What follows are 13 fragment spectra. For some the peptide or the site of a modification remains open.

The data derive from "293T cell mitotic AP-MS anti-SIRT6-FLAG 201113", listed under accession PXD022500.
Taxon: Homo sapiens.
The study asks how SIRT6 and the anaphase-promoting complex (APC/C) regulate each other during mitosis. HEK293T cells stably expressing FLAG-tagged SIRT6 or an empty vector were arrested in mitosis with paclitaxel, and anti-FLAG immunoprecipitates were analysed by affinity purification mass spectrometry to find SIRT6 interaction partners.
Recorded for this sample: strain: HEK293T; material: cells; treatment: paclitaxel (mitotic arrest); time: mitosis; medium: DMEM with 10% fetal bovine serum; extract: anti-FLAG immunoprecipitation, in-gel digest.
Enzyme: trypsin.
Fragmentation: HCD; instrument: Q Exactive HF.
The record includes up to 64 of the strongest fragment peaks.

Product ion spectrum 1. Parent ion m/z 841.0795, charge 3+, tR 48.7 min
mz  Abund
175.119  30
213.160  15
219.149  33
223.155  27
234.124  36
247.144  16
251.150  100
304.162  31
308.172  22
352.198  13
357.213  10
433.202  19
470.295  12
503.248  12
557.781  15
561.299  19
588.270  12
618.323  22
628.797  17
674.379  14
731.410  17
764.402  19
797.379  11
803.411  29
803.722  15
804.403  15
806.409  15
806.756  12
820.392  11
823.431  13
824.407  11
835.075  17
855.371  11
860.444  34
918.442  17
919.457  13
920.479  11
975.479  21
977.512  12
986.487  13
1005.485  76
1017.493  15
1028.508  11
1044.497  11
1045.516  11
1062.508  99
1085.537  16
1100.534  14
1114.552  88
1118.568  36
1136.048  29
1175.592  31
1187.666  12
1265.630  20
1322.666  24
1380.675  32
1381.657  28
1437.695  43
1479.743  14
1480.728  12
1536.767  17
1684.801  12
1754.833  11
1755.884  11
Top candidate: no confident match
Measured neutral mass: 2520.217 Da

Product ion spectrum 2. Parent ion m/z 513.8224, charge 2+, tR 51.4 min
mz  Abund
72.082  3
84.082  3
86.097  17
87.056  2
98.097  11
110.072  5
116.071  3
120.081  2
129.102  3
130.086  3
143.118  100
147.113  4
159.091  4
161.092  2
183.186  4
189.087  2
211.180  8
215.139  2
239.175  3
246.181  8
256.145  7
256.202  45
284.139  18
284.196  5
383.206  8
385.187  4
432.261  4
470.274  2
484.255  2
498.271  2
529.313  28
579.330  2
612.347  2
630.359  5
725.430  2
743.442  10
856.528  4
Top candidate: IGLLVK(+114.03)NR
Estimated confidence: very weak
Alternative assignments: LGLSPLLWK (very weak)
Measured neutral mass: 1025.630 Da
Ion assignments for the first candidate: 72.082 = imm(V), 86.097 = imm(L/I), 87.056 = imm(N), 143.118 = a2, 256.202 = a3, 284.196 = b3, 612.347 = y4-H2O, 630.359 = y4, 743.442 = y5, 856.528 = y6

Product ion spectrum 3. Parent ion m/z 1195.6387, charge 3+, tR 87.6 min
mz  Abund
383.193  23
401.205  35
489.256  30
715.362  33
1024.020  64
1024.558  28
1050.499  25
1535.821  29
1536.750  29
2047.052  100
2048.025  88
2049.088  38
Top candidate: LASEIPVLEEFPLVPIC(+57.02)VADKINYGVLDWQR with an M+1 precursor
Estimated confidence: weak
Measured neutral mass: 3583.894 Da (M+1 peak)
Ion assignments: 383.193 = b4-H2O, 401.205 = b4, 489.256 = y3, 1024.020 = y17(2+), 1535.821 = y26(2+), 2047.052 = y17

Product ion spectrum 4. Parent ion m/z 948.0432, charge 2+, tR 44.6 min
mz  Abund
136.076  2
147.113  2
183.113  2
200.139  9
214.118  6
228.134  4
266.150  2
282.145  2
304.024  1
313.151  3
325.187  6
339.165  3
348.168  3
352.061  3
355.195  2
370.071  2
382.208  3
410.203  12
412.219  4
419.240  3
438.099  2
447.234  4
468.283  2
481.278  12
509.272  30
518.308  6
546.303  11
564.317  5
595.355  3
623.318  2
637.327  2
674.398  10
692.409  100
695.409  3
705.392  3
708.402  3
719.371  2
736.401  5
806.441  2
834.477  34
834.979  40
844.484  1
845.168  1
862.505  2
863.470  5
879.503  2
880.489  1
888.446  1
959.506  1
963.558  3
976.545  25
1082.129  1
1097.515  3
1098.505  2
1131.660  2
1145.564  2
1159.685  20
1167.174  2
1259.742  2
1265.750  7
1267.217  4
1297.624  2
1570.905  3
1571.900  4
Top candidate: NLPPSGAVPVTGIPPH(+15.99)VVK
Estimated confidence: weak
Alternative assignments: NLPPSGAVPVTGIPP(+15.99)HVVK (very weak)
Measured neutral mass: 1894.072 Da
Ion assignments for the first candidate: 147.113 = y1, 200.139 = a2, 228.134 = b2, 282.145 = PPS internal, 313.151 = PSGA internal, 325.187 = b3, 339.165 = PPSG internal, 348.168 = PPH(+15.99) internal, 355.195 = PVTG internal, 410.203 = PPSGA internal, 412.219 = PSGAV internal, 447.234 = PPH(+15.99)V internal, 468.283 = PVTGI internal, 481.278 = y4-NH3, 509.272 = b5, 546.303 = PPH(+15.99)VV internal, 595.355 = y5, 637.327 = b7, 692.409 = y6, 708.402 = a8, 719.371 = b8-NH3, 736.401 = b8, 834.477 = y17(2+), 834.979 = y17(2+) 13C, 862.505 = y8, 963.558 = y9, 1159.685 = y11, 1570.905 = y16, 1571.900 = y16 13C

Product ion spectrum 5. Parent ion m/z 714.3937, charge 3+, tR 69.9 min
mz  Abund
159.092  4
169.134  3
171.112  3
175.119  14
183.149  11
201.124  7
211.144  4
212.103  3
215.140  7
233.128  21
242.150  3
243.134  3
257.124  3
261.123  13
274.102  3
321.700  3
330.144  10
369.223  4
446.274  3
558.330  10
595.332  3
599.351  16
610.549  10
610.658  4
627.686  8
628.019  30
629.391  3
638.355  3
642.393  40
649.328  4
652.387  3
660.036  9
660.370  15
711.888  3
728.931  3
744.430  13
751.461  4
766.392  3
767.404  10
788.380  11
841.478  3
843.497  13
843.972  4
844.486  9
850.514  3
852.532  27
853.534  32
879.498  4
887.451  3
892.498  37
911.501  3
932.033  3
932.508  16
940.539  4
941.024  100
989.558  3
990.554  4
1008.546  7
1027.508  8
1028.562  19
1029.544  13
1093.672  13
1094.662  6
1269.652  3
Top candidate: YPPPTELLDLQPLPVSALR, carrying a sodium ion in place of a proton (+21.982 Da) at an undetermined site
Estimated confidence: strong
Organism: Homo sapiens
Measured neutral mass: 2140.159 Da
Ion assignments: 175.119 = y1, 183.149 = PL-CO internal, 211.144 = PL internal, 215.140 = EL-CO internal, 233.128 = a2, 242.150 = LQ internal, 243.134 = EL internal, 261.123 = b2, 321.700 = y6(2+), 446.274 = y4, 595.332 = y16(3+), 627.686 = y17(3+), 642.393 = y6, 660.036 = y18(3+), 660.370 = y18(3+) 13C, 728.931 = y13(2+), 843.972 = y15(2+), 852.532 = y8, 892.498 = y16(2+), 932.033 = y17-H2O(2+), 932.508 = y17-NH3(2+), 941.024 = y17(2+), 989.558 = y18(2+), 1093.672 = y10

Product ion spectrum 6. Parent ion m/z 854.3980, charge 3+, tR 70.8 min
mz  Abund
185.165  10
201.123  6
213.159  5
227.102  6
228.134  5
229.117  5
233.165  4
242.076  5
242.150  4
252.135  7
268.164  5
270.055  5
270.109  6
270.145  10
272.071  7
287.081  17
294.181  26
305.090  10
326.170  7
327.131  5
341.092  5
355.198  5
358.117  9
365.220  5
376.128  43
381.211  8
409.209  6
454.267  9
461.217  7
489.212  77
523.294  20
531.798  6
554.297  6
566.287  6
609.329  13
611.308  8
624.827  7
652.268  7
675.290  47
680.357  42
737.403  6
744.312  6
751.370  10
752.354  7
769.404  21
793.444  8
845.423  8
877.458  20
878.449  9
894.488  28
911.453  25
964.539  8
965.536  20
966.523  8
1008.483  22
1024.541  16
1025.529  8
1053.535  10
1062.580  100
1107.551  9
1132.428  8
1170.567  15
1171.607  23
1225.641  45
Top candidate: (+57.02)-C(+57.02)SAIWSEDGC(+57.02)IYPATIASIDFK
Estimated confidence: moderate
Measured neutral mass: 2560.172 Da
Ion assignments: 201.123 = SI internal, 229.117 = ID internal, 252.135 = PAT-H2O internal, 270.145 = PAT internal, 287.081 = b2-H2O, 294.181 = y2, 305.090 = b2, 358.117 = b3-H2O, 376.128 = b3, 409.209 = y3, 454.267 = PATIA internal, 461.217 = a4, 489.212 = b4, 531.798 = y10(2+), 609.329 = y5, 675.290 = b5, 680.357 = y6, 744.312 = b6-H2O, 793.444 = y7, 877.458 = y8-NH3, 894.488 = y8, 965.536 = y9, 1062.580 = y10, 1225.641 = y11

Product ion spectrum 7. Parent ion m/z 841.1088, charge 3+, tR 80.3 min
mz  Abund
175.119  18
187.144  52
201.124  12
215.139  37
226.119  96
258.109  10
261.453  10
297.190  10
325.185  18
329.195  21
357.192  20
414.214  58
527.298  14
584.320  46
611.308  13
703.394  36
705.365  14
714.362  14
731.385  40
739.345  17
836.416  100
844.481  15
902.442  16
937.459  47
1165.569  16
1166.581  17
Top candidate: (+57.02)-IWGLGFLPQVSTDLTPQTFSEK
Estimated confidence: weak
Measured neutral mass: 2520.305 Da
Ion assignments: 187.144 = LT-CO internal, 215.139 = LT internal, 226.119 = PQ internal, 325.185 = PQV internal, 329.195 = a2, 357.192 = b2, 414.214 = b3, 527.298 = b4, 584.320 = b5, 611.308 = y5, 703.394 = a6, 731.385 = b6, 836.416 = y7, 844.481 = b7, 937.459 = y8, 1165.569 = y10, 1166.581 = y10 13C

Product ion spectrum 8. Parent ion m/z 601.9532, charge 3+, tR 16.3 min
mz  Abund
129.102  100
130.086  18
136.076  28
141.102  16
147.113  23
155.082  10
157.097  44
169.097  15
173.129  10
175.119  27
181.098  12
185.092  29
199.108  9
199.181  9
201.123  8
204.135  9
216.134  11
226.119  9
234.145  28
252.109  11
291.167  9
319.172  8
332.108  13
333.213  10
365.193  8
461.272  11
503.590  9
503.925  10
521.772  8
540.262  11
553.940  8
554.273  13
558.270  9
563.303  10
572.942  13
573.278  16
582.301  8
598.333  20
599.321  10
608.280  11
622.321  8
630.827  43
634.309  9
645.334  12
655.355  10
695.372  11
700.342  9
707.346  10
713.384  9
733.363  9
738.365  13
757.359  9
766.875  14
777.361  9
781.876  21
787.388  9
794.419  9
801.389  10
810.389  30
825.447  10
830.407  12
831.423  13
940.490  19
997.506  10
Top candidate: SPSDEYK(+57.02)DNLHQVSK
Estimated confidence: weak
Alternative assignments: SPSDEYKD(+57.02)NLHQVSK (very weak)
Measured neutral mass: 1802.838 Da
Ion assignments for the first candidate: 129.102 = y1-H2O, 130.086 = y1-NH3, 136.076 = imm(Y), 147.113 = y1, 157.097 = a2, 185.092 = b2, 216.134 = y2-H2O, 234.145 = y2, 332.108 = SDE internal, 333.213 = y3, 365.193 = NLH internal, 461.272 = y4, 563.303 = y9(2+), 572.942 = y14(3+), 573.278 = y14(3+) 13C, 598.333 = y5, 766.875 = y12(2+), 801.389 = y13-H2O(2+), 810.389 = y13(2+), 940.490 = y8

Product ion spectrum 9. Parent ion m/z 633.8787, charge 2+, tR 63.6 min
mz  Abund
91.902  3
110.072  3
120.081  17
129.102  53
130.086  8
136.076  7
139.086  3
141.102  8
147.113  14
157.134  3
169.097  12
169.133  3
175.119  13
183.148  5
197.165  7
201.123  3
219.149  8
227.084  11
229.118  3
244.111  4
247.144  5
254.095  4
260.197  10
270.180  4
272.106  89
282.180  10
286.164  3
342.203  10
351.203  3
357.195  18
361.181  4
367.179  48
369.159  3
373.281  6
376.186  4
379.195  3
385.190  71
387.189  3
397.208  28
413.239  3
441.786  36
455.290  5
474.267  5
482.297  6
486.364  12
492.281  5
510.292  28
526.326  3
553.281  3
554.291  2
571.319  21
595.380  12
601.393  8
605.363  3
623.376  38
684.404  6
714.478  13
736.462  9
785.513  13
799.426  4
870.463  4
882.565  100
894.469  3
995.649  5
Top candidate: C(+39.99)KIPALDLLIK
Estimated confidence: moderate
Measured neutral mass: 1265.743 Da
Ion assignments: 129.102 = y1-H2O, 130.086 = y1-NH3, 141.102 = PA-CO internal, 147.113 = y1, 169.097 = PA internal, 201.123 = LD-CO internal, 229.118 = LD internal, 244.111 = a2, 254.095 = b2-H2O, 260.197 = y2, 272.106 = b2, 282.180 = IPA internal, 342.203 = LDL internal, 357.195 = a3, 367.179 = b3-H2O, 373.281 = y3, 385.190 = b3, 397.208 = PALD internal, 413.239 = ALDL internal, 441.786 = y8(2+), 455.290 = LDLL internal, 486.364 = y4, 510.292 = PALDL internal, 553.281 = b5, 601.393 = y5, 623.376 = PALDLL internal, 714.478 = y6, 785.513 = y7, 882.565 = y8, 894.469 = b8, 995.649 = y9

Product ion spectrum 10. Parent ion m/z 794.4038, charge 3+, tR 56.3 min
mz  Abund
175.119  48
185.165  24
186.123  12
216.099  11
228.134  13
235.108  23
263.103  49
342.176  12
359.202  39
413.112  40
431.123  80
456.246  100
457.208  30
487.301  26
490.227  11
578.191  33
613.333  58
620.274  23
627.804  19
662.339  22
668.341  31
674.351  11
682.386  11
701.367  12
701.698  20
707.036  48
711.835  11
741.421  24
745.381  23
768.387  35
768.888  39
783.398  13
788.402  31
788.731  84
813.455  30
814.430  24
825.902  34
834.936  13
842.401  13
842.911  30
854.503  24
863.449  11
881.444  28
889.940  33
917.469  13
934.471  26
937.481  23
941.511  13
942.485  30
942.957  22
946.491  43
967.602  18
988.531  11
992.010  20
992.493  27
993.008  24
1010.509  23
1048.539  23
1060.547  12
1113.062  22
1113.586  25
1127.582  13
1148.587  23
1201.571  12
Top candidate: FDVQLKDLEKWQNNLLPSR with a calcium ion in place of two protons (+37.947 Da) (unlocalised)
Estimated confidence: strong
Organism: Homo sapiens
Measured neutral mass: 2380.190 Da
Ion assignments: 175.119 = y1, 228.134 = y4-NH3(2+), 235.108 = a2, 263.103 = b2, 342.176 = y3-NH3, 359.202 = y3, 456.246 = DVQL internal, 490.227 = b4, 627.804 = b10(2+), 682.386 = y6-NH3, 707.036 = y17(3+), 711.835 = y11(2+), 745.381 = y18(3+), 768.387 = y12(2+), 768.888 = y12(2+) 13C, 788.402 = precursor-H2O(3+), 788.731 = precursor-NH3(3+), 813.455 = y7, 825.902 = y13(2+), 881.444 = y14-NH3(2+), 889.940 = y14(2+), 937.481 = y15-H2O(2+), 941.511 = y8, 942.485 = b8-NH3, 946.491 = y15(2+), 1010.509 = y16(2+), 1060.547 = b17(2+), 1127.582 = y9

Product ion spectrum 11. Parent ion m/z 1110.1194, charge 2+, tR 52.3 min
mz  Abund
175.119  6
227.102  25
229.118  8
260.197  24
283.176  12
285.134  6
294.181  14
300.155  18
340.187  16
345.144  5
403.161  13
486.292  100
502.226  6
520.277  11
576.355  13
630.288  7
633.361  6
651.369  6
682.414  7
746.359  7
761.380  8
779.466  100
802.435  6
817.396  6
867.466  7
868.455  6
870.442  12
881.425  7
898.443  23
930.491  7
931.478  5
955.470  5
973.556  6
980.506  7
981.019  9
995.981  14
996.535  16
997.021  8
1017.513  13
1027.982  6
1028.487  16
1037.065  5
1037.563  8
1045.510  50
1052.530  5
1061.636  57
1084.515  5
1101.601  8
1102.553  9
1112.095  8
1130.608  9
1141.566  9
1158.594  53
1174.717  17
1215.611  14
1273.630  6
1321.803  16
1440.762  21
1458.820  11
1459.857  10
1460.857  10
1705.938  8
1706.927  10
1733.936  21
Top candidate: LDALSNFHFIPK(+57.02)PPVPEIK
Estimated confidence: moderate
Measured neutral mass: 2218.224 Da
Ion assignments: 227.102 = PE internal, 229.118 = b2, 260.197 = y2, 283.176 = PK(+57.02) internal, 285.134 = FH internal, 294.181 = PPV internal, 300.155 = b3, 340.187 = PEI internal, 486.292 = y4, 520.277 = PPVPE internal, 633.361 = PPVPEI internal, 682.414 = y6, 761.380 = b7, 779.466 = y7, 867.466 = b15(2+), 870.442 = a8, 898.443 = b8, 1017.513 = a9, 1028.487 = b9-NH3, 1037.065 = b18(2+), 1037.563 = b18(2+) 13C, 1045.510 = b9, 1061.636 = y9, 1101.601 = precursor-NH3(2+), 1141.566 = b10-NH3, 1158.594 = b10, 1174.717 = y10, 1440.762 = b12, 1705.938 = a15, 1706.927 = a15 13C, 1733.936 = b15

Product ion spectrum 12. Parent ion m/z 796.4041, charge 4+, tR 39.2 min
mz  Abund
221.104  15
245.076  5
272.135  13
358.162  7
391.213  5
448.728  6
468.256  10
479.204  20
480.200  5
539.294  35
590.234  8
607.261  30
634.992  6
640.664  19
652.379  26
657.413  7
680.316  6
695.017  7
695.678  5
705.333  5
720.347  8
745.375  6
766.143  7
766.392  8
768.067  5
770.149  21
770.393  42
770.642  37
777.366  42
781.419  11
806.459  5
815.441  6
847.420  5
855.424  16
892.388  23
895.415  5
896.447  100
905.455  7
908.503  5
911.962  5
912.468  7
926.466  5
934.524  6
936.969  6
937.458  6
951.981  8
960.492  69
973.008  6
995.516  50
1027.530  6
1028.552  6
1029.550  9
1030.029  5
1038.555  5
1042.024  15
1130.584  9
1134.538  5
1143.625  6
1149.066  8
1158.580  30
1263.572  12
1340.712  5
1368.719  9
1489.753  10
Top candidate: no confident match
Measured neutral mass: 3181.587 Da

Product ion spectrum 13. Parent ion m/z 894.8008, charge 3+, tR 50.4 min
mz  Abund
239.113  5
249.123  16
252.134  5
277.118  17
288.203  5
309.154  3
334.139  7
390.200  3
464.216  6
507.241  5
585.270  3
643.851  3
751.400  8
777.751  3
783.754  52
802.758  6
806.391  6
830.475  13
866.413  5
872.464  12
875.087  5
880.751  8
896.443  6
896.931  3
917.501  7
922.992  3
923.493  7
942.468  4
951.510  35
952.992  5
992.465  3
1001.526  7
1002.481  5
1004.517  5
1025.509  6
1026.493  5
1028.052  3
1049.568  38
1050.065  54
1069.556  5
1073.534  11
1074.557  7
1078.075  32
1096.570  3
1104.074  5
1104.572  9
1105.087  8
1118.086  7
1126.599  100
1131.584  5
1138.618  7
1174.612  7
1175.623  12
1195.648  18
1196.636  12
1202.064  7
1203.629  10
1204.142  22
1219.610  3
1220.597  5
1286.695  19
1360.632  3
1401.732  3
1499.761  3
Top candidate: FEGPPGPVGTPLR(+28.03)FEGPIGQAGGGGFR
Estimated confidence: very weak
Measured neutral mass: 2681.381 Da
Ion assignments: 249.123 = a2, 252.134 = GPP internal, 277.118 = b2, 309.154 = GPPG internal, 334.139 = b3, 585.270 = b6, 783.754 = y24(3+), 802.758 = y25(3+), 806.391 = y9, 872.464 = y17(2+), 922.992 = y18(2+), 951.510 = y19(2+), 1049.568 = y21(2+), 1050.065 = y21(2+) 13C, 1069.556 = y22-NH3(2+), 1073.534 = y12, 1078.075 = y22(2+), 1118.086 = y23-NH3(2+), 1126.599 = y23(2+), 1131.584 = b12-H2O, 1203.629 = y25(2+)